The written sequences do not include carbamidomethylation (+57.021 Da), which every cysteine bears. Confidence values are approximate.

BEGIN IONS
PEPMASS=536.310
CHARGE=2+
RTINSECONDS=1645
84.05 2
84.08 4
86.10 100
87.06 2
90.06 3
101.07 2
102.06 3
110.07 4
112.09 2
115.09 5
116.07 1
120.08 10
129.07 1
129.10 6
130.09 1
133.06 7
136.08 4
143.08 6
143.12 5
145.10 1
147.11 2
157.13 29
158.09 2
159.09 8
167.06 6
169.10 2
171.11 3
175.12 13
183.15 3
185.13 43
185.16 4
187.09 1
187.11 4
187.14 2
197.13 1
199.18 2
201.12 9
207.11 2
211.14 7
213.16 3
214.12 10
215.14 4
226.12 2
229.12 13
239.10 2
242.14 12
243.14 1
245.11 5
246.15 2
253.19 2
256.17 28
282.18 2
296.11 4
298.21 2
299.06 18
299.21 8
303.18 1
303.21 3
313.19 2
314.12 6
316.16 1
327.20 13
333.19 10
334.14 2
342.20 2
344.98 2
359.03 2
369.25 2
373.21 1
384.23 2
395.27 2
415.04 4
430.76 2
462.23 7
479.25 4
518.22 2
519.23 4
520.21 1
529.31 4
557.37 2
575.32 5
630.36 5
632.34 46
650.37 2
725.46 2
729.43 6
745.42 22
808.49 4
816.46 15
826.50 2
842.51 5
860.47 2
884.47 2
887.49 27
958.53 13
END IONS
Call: IAAALGIEGTR
Certainty: confident, 99%
Modified residues: none | Formula: C46H82N14O15 | Calculated mass: 1070.6084 Da | Matched intensity: 64% | Bond coverage: 9 of 10 | Source protein: Glycosyl transferase family 51 domain-containing protein (MXAN_0754, Q1DEA3) | Protein's organism: Myxococcus xanthus | Stretches of unproven order: G9-T10
Matched peaks:
imm(E-H2O): 84.05
imm(L/I): 86.10
imm(E): 102.06
imm(R-NH3): 112.09
int. AA-CO: 115.09
int. AA: 143.08
int. LG-CO: 143.12
a2: 157.13
y1-NH3: 158.09
int. LG: 171.11
y1: 175.12
b2: 185.13
int. AAA: 214.12
int. IE-CO: 215.14
int. IE: 243.14
b3: 256.17
a4: 299.21
int. AALG: 313.19
y3-NH3: 316.16
b4: 327.20
y3: 333.19
y7(2+): 373.21
y4: 462.23
y5: 575.32
y6: 632.34
y7: 745.42
y8: 816.46
y9: 887.49
y10: 958.53

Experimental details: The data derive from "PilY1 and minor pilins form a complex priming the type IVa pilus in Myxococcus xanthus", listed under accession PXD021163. The sample analysed here came from Myxococcus xanthus DK 1622. Sample conditions: strain: DK1622 derivative. Digested with trypsin. Data were collected on Q Exactive.